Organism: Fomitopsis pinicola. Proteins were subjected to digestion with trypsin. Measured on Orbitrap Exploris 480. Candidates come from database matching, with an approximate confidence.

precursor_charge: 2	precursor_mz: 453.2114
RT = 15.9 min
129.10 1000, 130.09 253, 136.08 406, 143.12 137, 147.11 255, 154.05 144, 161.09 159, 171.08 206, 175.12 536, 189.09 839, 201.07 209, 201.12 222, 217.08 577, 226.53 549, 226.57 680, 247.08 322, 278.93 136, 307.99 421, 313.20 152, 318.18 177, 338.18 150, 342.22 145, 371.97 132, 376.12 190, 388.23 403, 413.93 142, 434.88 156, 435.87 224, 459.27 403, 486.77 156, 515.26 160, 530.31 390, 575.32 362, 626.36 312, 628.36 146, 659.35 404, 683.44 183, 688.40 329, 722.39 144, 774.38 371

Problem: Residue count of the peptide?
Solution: It has 9 residues.

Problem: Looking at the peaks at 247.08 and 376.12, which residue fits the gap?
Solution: The spacing of 129.04 matches glutamate (E), whose residue mass is 129.04.

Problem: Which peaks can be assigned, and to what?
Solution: [(175.12, "y1 +R"), (388.23, "y4 +GVG"), (459.27, "y5 +A"), (530.31, "y6 +A"), (659.35, "y7 +E"), (774.38, "y8 +D"), (247.08, "b2 +MD"), (376.12, "b3 +E")]

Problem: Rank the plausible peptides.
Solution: MDEAAGVGR
P(correct): 0.99
Also possible: nothing close

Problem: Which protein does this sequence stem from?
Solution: Splicing factor U2AF subunit (DAEQUDRAFT_814130, A0A165MFL6, Daedalea quercina), residues 449 to 457; the same sequence is also encoded elsewhere (other genes: 1).

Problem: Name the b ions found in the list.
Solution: b2 and b3.